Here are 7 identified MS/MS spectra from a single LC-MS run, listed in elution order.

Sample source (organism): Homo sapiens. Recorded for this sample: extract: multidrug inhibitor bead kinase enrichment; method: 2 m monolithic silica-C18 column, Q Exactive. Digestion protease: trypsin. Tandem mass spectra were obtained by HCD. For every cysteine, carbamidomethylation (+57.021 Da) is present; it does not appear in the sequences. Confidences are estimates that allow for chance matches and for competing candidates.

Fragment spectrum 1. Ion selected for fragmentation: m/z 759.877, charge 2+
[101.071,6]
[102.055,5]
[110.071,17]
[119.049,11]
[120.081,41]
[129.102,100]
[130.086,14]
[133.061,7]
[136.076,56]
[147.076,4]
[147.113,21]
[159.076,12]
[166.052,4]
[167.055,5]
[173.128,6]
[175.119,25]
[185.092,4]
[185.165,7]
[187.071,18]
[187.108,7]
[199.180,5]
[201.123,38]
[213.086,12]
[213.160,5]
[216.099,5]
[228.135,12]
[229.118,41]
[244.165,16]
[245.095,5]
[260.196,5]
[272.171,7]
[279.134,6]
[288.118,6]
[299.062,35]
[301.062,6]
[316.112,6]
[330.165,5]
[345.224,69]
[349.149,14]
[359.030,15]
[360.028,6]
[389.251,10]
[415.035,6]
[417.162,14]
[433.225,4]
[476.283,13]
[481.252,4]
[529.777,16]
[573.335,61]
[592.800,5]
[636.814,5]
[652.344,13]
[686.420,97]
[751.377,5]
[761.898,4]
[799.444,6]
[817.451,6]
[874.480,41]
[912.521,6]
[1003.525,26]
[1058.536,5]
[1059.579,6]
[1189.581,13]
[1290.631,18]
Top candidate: VQ[Deamidated]TGEEGMPLSTIR
Match confidence: very high
Order not fixed by the main ion series: V1-Q2, G4-E5, P9-L10, T12-I13
Peak labels:
[101.071,6] = n/a
[102.055,5] = imm. E
[110.071,17] = n/a
[119.049,11] = n/a
[120.081,41] = n/a
[129.102,100] = n/a
[130.086,14] = n/a
[133.061,7] = n/a
[136.076,56] = n/a
[147.076,4] = n/a
[147.113,21] = n/a
[159.076,12] = n/a
[166.052,4] = n/a
[167.055,5] = n/a
[173.128,6] = n/a
[175.119,25] = y1
[185.092,4] = n/a
[185.165,7] = n/a
[187.071,18] = n/a
[187.108,7] = n/a
[199.180,5] = n/a
[201.123,38] = a2
[213.086,12] = n/a
[213.160,5] = n/a
[216.099,5] = n/a
[228.135,12] = n/a
[229.118,41] = b2
[244.165,16] = n/a
[245.095,5] = n/a
[260.196,5] = n/a
[272.171,7] = n/a
[279.134,6] = n/a
[288.118,6] = int. Q[Deamidated]TG
[299.062,35] = n/a
[301.062,6] = n/a
[316.112,6] = int. GEE
[330.165,5] = b3
[345.224,69] = n/a
[349.149,14] = n/a
[359.030,15] = n/a
[360.028,6] = n/a
[389.251,10] = y3
[415.035,6] = n/a
[417.162,14] = int. Q[Deamidated]TGE
[433.225,4] = n/a
[476.283,13] = y4
[481.252,4] = n/a
[529.777,16] = n/a
[573.335,61] = n/a
[592.800,5] = n/a
[636.814,5] = y12-H2O(2+)
[652.344,13] = n/a
[686.420,97] = y6
[751.377,5] = n/a
[761.898,4] = n/a
[799.444,6] = y7-H2O
[817.451,6] = y7
[874.480,41] = y8
[912.521,6] = n/a
[1003.525,26] = y9
[1058.536,5] = n/a
[1059.579,6] = n/a
[1189.581,13] = y11
[1290.631,18] = y12

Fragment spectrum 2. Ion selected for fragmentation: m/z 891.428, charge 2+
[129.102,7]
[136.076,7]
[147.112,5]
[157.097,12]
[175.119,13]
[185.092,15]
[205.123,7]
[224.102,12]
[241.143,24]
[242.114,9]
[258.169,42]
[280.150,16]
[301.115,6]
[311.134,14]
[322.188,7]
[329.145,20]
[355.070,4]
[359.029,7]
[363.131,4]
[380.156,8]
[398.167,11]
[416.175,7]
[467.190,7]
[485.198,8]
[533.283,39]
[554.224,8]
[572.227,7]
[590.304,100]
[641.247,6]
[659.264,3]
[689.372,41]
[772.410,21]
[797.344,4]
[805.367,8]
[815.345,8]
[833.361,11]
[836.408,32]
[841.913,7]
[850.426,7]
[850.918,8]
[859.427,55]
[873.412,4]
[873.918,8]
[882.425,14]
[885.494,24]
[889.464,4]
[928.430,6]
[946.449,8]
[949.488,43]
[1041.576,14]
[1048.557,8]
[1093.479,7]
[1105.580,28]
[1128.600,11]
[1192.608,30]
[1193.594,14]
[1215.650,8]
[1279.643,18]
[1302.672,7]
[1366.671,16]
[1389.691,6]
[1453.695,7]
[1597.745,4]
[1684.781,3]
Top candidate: PSGSSSSSGVLM[Oxidation]VGPNFR
Match confidence: very high
Order not fixed by the main ion series: P15-N16
Peak labels:
[129.102,7] = n/a
[136.076,7] = n/a
[147.112,5] = n/a
[157.097,12] = a2
[175.119,13] = y1
[185.092,15] = b2
[205.123,7] = n/a
[224.102,12] = b3-H2O
[241.143,24] = n/a
[242.114,9] = b3
[258.169,42] = n/a
[280.150,16] = n/a
[301.115,6] = n/a
[311.134,14] = b4-H2O
[322.188,7] = y2
[329.145,20] = b4
[355.070,4] = n/a
[359.029,7] = n/a
[363.131,4] = n/a
[380.156,8] = n/a
[398.167,11] = b5-H2O
[416.175,7] = b5
[467.190,7] = n/a
[485.198,8] = b6-H2O
[533.283,39] = y4
[554.224,8] = n/a
[572.227,7] = b7-H2O
[590.304,100] = y5
[641.247,6] = n/a
[659.264,3] = b8-H2O
[689.372,41] = y6
[772.410,21] = y7-CH4SO
[797.344,4] = n/a
[805.367,8] = a10
[815.345,8] = b10-H2O
[833.361,11] = b10
[836.408,32] = y7
[841.913,7] = n/a
[850.426,7] = n/a
[850.918,8] = n/a
[859.427,55] = precursor-CH4SO(2+)
[873.412,4] = n/a
[873.918,8] = n/a
[882.425,14] = precursor-H2O(2+)
[885.494,24] = y8-CH4SO
[889.464,4] = n/a
[928.430,6] = b11-H2O
[946.449,8] = b11
[949.488,43] = y8
[1041.576,14] = y10-CH4SO
[1048.557,8] = y9
[1093.479,7] = b12
[1105.580,28] = y10
[1128.600,11] = n/a
[1192.608,30] = y11
[1193.594,14] = n/a
[1215.650,8] = y12-CH4SO
[1279.643,18] = y12
[1302.672,7] = y13-CH4SO
[1366.671,16] = y13
[1389.691,6] = n/a
[1453.695,7] = y14
[1597.745,4] = y16
[1684.781,3] = y17

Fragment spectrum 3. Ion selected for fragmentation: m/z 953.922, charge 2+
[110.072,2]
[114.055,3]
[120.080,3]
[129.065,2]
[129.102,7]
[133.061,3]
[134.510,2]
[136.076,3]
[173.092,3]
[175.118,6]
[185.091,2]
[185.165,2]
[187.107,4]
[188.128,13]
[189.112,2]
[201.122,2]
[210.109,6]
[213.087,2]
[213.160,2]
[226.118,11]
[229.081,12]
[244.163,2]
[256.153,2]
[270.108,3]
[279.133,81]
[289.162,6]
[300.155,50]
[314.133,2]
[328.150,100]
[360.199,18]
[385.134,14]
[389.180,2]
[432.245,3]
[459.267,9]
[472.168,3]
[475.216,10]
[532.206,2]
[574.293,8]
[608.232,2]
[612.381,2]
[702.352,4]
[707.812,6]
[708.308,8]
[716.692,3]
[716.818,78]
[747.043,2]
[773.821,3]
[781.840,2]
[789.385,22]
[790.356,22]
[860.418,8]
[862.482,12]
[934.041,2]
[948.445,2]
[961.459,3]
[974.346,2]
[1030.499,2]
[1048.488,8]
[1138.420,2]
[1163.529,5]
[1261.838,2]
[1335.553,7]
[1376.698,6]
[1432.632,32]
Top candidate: [Carbamyl]-ADVFPGNDSTASQDVANR
Match confidence: high
Order not fixed by the main ion series: A1-N7
Peak labels:
[110.072,2] = n/a
[114.055,3] = n/a
[120.080,3] = imm. F
[129.065,2] = n/a
[129.102,7] = n/a
[133.061,3] = n/a
[134.510,2] = n/a
[136.076,3] = n/a
[173.092,3] = n/a
[175.118,6] = y1
[185.091,2] = n/a
[185.165,2] = n/a
[187.107,4] = n/a
[188.128,13] = n/a
[189.112,2] = n/a
[201.122,2] = n/a
[210.109,6] = n/a
[213.087,2] = n/a
[213.160,2] = n/a
[226.118,11] = n/a
[229.081,12] = n/a
[244.163,2] = n/a
[256.153,2] = n/a
[270.108,3] = n/a
[279.133,81] = n/a
[289.162,6] = y2
[300.155,50] = n/a
[314.133,2] = n/a
[328.150,100] = n/a
[360.199,18] = y3
[385.134,14] = n/a
[389.180,2] = n/a
[432.245,3] = n/a
[459.267,9] = y4
[472.168,3] = n/a
[475.216,10] = n/a
[532.206,2] = n/a
[574.293,8] = y5
[608.232,2] = n/a
[612.381,2] = n/a
[702.352,4] = y6
[707.812,6] = y14-NH3(2+)
[708.308,8] = y14-NH3(2+) isotope
[716.692,3] = n/a
[716.818,78] = n/a
[747.043,2] = n/a
[773.821,3] = n/a
[781.840,2] = n/a
[789.385,22] = y7
[790.356,22] = n/a
[860.418,8] = y8
[862.482,12] = n/a
[934.041,2] = n/a
[948.445,2] = n/a
[961.459,3] = y9
[974.346,2] = n/a
[1030.499,2] = y10-H2O
[1048.488,8] = y10
[1138.420,2] = n/a
[1163.529,5] = y11
[1261.838,2] = n/a
[1335.553,7] = n/a
[1376.698,6] = n/a
[1432.632,32] = n/a

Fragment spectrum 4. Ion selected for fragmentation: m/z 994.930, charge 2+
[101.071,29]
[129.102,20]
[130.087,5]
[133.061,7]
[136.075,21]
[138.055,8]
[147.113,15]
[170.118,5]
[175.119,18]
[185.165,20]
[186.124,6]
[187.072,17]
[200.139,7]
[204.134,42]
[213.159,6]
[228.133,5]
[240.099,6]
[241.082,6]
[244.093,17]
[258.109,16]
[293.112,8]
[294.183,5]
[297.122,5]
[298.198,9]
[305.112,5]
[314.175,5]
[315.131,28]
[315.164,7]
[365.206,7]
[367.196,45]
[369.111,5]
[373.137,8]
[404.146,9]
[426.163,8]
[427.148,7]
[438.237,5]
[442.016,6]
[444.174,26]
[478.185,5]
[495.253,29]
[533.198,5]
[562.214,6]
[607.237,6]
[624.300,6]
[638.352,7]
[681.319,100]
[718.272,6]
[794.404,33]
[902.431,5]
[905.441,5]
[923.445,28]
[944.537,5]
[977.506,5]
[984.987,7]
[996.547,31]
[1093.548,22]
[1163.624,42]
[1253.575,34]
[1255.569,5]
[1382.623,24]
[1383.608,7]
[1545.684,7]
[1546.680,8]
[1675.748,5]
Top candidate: ADQQ[Deamidated]YECVAEIGEGAYGK
Match confidence: very high
Order not fixed by the main ion series: A1-D2, V8-A9
Peak labels:
[101.071,29] = imm. Q
[129.102,20] = y1-H2O
[130.087,5] = y1-NH3
[133.061,7] = n/a
[136.075,21] = imm. Y
[138.055,8] = n/a
[147.113,15] = y1
[170.118,5] = n/a
[175.119,18] = n/a
[185.165,20] = n/a
[186.124,6] = y2-H2O
[187.072,17] = b2
[200.139,7] = n/a
[204.134,42] = y2
[213.159,6] = n/a
[228.133,5] = n/a
[240.099,6] = n/a
[241.082,6] = n/a
[244.093,17] = int. DQ
[258.109,16] = int. QQ[Deamidated]
[293.112,8] = int. Q[Deamidated]Y
[294.183,5] = n/a
[297.122,5] = b3-H2O
[298.198,9] = n/a
[305.112,5] = n/a
[314.175,5] = n/a
[315.131,28] = b3
[315.164,7] = n/a
[365.206,7] = n/a
[367.196,45] = y3
[369.111,5] = n/a
[373.137,8] = int. DQQ[Deamidated]
[404.146,9] = n/a
[426.163,8] = b4-H2O
[427.148,7] = b4-NH3
[438.237,5] = y4
[442.016,6] = n/a
[444.174,26] = b4
[478.185,5] = n/a
[495.253,29] = y5
[533.198,5] = n/a
[562.214,6] = n/a
[607.237,6] = b5
[624.300,6] = y6
[638.352,7] = n/a
[681.319,100] = y7
[718.272,6] = b6-H2O
[794.404,33] = y8
[902.431,5] = n/a
[905.441,5] = y9-H2O
[923.445,28] = y9
[944.537,5] = n/a
[977.506,5] = n/a
[984.987,7] = n/a
[996.547,31] = n/a
[1093.548,22] = y11
[1163.624,42] = n/a
[1253.575,34] = y12
[1255.569,5] = n/a
[1382.623,24] = y13
[1383.608,7] = n/a
[1545.684,7] = y14
[1546.680,8] = y14 isotope
[1675.748,5] = n/a

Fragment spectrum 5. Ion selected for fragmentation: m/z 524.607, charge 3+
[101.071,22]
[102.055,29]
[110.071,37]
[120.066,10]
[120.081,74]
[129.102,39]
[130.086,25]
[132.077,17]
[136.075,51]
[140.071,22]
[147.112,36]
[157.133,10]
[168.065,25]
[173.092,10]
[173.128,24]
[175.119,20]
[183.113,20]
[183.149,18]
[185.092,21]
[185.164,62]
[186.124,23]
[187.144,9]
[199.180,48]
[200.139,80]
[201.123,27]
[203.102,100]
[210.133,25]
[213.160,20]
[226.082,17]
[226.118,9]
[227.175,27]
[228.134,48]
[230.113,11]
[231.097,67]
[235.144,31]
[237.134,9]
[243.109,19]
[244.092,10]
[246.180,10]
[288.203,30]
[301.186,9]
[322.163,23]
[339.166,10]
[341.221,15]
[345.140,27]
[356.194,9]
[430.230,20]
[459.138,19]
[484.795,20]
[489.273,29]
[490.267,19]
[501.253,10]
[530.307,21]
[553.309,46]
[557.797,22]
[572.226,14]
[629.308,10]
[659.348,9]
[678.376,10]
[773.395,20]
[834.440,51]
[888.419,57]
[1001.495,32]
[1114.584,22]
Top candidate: TQ[Deamidated]NILLDNEFHVK
Match confidence: high
Also possible: TQN[Deamidated]ILLDNEFHVK (very low)
The site of the modification is ambiguous.
Order not fixed by the main ion series: T1-Q2, F10-H11
Peak labels for the leading candidate:
[101.071,22] = n/a
[102.055,29] = imm. E
[110.071,37] = imm. H
[120.066,10] = n/a
[120.081,74] = imm. F
[129.102,39] = y1-H2O
[130.086,25] = y1-NH3
[132.077,17] = n/a
[136.075,51] = n/a
[140.071,22] = n/a
[147.112,36] = y1
[157.133,10] = n/a
[168.065,25] = n/a
[173.092,10] = n/a
[173.128,24] = n/a
[175.119,20] = n/a
[183.113,20] = n/a
[183.149,18] = n/a
[185.092,21] = n/a
[185.164,62] = n/a
[186.124,23] = n/a
[187.144,9] = n/a
[199.180,48] = n/a
[200.139,80] = n/a
[201.123,27] = n/a
[203.102,100] = a2
[210.133,25] = n/a
[213.160,20] = n/a
[226.082,17] = n/a
[226.118,9] = n/a
[227.175,27] = n/a
[228.134,48] = n/a
[230.113,11] = n/a
[231.097,67] = b2
[235.144,31] = n/a
[237.134,9] = n/a
[243.109,19] = n/a
[244.092,10] = n/a
[246.180,10] = y2
[288.203,30] = n/a
[301.186,9] = n/a
[322.163,23] = n/a
[339.166,10] = n/a
[341.221,15] = n/a
[345.140,27] = b3
[356.194,9] = n/a
[430.230,20] = n/a
[459.138,19] = n/a
[484.795,20] = n/a
[489.273,29] = n/a
[490.267,19] = n/a
[501.253,10] = y8(2+)
[530.307,21] = y4
[553.309,46] = n/a
[557.797,22] = y9(2+)
[572.226,14] = n/a
[629.308,10] = n/a
[659.348,9] = y5
[678.376,10] = n/a
[773.395,20] = y6
[834.440,51] = n/a
[888.419,57] = y7
[1001.495,32] = y8
[1114.584,22] = y9

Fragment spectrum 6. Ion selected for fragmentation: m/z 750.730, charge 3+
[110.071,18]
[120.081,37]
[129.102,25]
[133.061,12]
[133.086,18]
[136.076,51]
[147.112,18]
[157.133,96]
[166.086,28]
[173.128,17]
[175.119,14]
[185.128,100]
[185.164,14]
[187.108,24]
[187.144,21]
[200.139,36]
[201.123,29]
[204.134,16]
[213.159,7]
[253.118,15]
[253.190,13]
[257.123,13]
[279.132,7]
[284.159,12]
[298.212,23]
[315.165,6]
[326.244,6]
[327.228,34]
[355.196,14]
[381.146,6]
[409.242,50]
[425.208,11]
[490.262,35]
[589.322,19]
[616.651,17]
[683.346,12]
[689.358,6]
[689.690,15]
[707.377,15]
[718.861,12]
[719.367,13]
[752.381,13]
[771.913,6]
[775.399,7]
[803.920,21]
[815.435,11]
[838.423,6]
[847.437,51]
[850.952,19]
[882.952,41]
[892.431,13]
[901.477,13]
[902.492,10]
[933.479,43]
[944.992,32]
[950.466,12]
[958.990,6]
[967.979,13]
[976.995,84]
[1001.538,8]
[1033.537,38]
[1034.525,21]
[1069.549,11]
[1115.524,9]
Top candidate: LALSTASGLAHLHM[Oxidation]EIVGTQGK
Match confidence: high
Order not fixed by the main ion series: L1-A2, G8-L9, H11-I16, G18-Q20
Peak labels:
[110.071,18] = imm. H
[120.081,37] = n/a
[129.102,25] = y1-H2O
[133.061,12] = n/a
[133.086,18] = n/a
[136.076,51] = n/a
[147.112,18] = y1
[157.133,96] = a2
[166.086,28] = n/a
[173.128,17] = int. LS-CO
[175.119,14] = n/a
[185.128,100] = b2
[185.164,14] = int. IV-CO
[187.108,24] = y2-NH3
[187.144,21] = n/a
[200.139,36] = n/a
[201.123,29] = int. LS
[204.134,16] = y2
[213.159,7] = int. IV
[253.118,15] = n/a
[253.190,13] = n/a
[257.123,13] = n/a
[279.132,7] = n/a
[284.159,12] = n/a
[298.212,23] = b3
[315.165,6] = y3-NH3
[326.244,6] = n/a
[327.228,34] = n/a
[355.196,14] = n/a
[381.146,6] = n/a
[409.242,50] = n/a
[425.208,11] = n/a
[490.262,35] = y5
[589.322,19] = y6
[616.651,17] = n/a
[683.346,12] = y12(2+)
[689.358,6] = y20(3+)
[689.690,15] = y20(3+) isotope
[707.377,15] = n/a
[718.861,12] = y13(2+)
[719.367,13] = y13(2+) isotope
[752.381,13] = n/a
[771.913,6] = n/a
[775.399,7] = n/a
[803.920,21] = y15(2+)
[815.435,11] = y16-CH4SO(2+)
[838.423,6] = y16-H2O(2+)
[847.437,51] = y16(2+)
[850.952,19] = y17-CH4SO(2+)
[882.952,41] = y17(2+)
[892.431,13] = n/a
[901.477,13] = y18-CH4SO(2+)
[902.492,10] = n/a
[933.479,43] = y18(2+)
[944.992,32] = y19-CH4SO(2+)
[950.466,12] = n/a
[958.990,6] = n/a
[967.979,13] = n/a
[976.995,84] = y19(2+)
[1001.538,8] = y20-CH4SO(2+)
[1033.537,38] = y20(2+)
[1034.525,21] = n/a
[1069.549,11] = n/a
[1115.524,9] = n/a

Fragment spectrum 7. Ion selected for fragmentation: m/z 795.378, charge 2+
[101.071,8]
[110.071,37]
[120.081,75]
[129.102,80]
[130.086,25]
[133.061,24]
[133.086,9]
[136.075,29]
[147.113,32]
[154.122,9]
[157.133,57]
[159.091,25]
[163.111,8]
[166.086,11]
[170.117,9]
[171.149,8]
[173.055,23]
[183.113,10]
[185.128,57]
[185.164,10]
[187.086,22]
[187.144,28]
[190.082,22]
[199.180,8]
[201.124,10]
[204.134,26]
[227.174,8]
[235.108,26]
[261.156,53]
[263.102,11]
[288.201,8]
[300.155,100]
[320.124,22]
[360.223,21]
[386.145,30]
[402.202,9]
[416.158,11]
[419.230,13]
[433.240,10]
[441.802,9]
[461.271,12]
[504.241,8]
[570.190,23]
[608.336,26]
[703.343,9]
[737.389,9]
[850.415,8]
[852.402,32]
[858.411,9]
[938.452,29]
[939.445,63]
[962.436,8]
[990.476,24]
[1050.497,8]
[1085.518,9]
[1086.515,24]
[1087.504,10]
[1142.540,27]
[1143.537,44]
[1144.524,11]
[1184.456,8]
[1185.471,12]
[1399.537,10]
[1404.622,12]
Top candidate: IADFGFSN[Deamidated]EFTVGGK
Match confidence: very high
Order not fixed by the main ion series: I1-A2
Peak labels:
[101.071,8] = n/a
[110.071,37] = n/a
[120.081,75] = imm. F
[129.102,80] = y1-H2O
[130.086,25] = y1-NH3
[133.061,24] = n/a
[133.086,9] = n/a
[136.075,29] = n/a
[147.113,32] = y1
[154.122,9] = n/a
[157.133,57] = a2
[159.091,25] = n/a
[163.111,8] = n/a
[166.086,11] = n/a
[170.117,9] = n/a
[171.149,8] = n/a
[173.055,23] = n/a
[183.113,10] = int. TV-H2O
[185.128,57] = b2
[185.164,10] = n/a
[187.086,22] = n/a
[187.144,28] = n/a
[190.082,22] = n/a
[199.180,8] = n/a
[201.124,10] = int. TV
[204.134,26] = y2
[227.174,8] = n/a
[235.108,26] = int. FS
[261.156,53] = y3
[263.102,11] = int. DF
[288.201,8] = n/a
[300.155,100] = b3
[320.124,22] = int. DFG
[360.223,21] = y4
[386.145,30] = n/a
[402.202,9] = n/a
[416.158,11] = n/a
[419.230,13] = n/a
[433.240,10] = n/a
[441.802,9] = n/a
[461.271,12] = y5
[504.241,8] = b5
[570.190,23] = n/a
[608.336,26] = y6
[703.343,9] = n/a
[737.389,9] = y7
[850.415,8] = n/a
[852.402,32] = y8
[858.411,9] = n/a
[938.452,29] = n/a
[939.445,63] = y9
[962.436,8] = n/a
[990.476,24] = n/a
[1050.497,8] = n/a
[1085.518,9] = n/a
[1086.515,24] = y10
[1087.504,10] = n/a
[1142.540,27] = n/a
[1143.537,44] = y11
[1144.524,11] = n/a
[1184.456,8] = n/a
[1185.471,12] = n/a
[1399.537,10] = n/a
[1404.622,12] = n/a